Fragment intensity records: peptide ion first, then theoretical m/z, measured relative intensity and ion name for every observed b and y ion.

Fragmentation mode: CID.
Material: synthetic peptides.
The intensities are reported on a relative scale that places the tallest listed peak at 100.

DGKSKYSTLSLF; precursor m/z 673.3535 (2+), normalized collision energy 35
279.170	16	y2
301.151	7	b3
340.174	1	b6++
366.202	7	y3
383.690	2	b7++
388.183	10	b4
434.214	4	b8++
479.286	7	y4
490.756	14	b9++
516.278	41	b5
523.282	3	y9++
534.272	40	b10++
580.334	9	y5
587.329	20	y10++
590.814	100	b11++
615.840	68	y11++
679.341	12	b6
766.373	24	b7
830.429	16	y7
867.421	19	b8
958.524	13	y8
980.505	61	b9
1045.556	36	y9
1067.537	38	b10
1180.621	7	b11

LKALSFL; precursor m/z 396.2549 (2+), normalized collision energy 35
132.102	32	y1
242.186	33	b2
279.170	25	y2
313.223	7	b3
330.708	17	b6++
339.713	14	y6++
366.202	55	y3
426.307	61	b4
479.286	5	y4
513.340	21	b5
550.324	40	y5
660.408	100	b6
678.419	25	y6

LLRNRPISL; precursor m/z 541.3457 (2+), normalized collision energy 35
219.134	4	y2
327.214	3	b5++
383.277	2	b3
428.262	1	y7++
429.271	4	y4
432.282	2	b7++
475.798	10	b8++
484.804	100	y8++
497.319	2	b4
585.372	2	y5
653.421	4	b5
699.415	5	y6

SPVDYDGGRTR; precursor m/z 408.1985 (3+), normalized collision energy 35
185.092	7	b2
273.659	33	y5++
284.160	4	b3
331.172	2	y6++
399.187	2	b4
412.704	15	y7++
470.218	67	y8++
519.752	100	y9++
524.738	2	b10++
568.278	5	y10++
677.278	4	b6

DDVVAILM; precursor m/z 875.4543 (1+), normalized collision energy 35
429.198	1	b4
447.264	2	y4
500.235	15	b5
613.319	64	b6
726.403	100	b7
760.427	4	y7

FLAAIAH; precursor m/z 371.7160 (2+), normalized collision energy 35
156.077	1	y1
227.114	2	y2
261.160	54	b2
332.197	7	b3
340.198	4	y3
403.234	3	b4
411.235	11	y4
482.272	100	y5
516.318	1	b5
595.356	3	y6

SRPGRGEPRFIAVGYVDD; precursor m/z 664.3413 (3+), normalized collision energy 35
244.140	10	b2
249.072	14	y2
277.662	10	b5++
370.694	86	b7++
497.270	14	b9++
554.316	10	b5
570.805	10	b10++
577.796	5	y10++
611.337	10	b6
626.322	100	y11++
627.347	38	b11++
690.843	5	y12++
712.399	19	b13++
719.354	5	y13++
740.380	24	b7
822.442	76	b15++
851.415	10	y8
871.976	57	b16++
874.442	57	y16++
1251.637	29	y11
1253.686	5	b11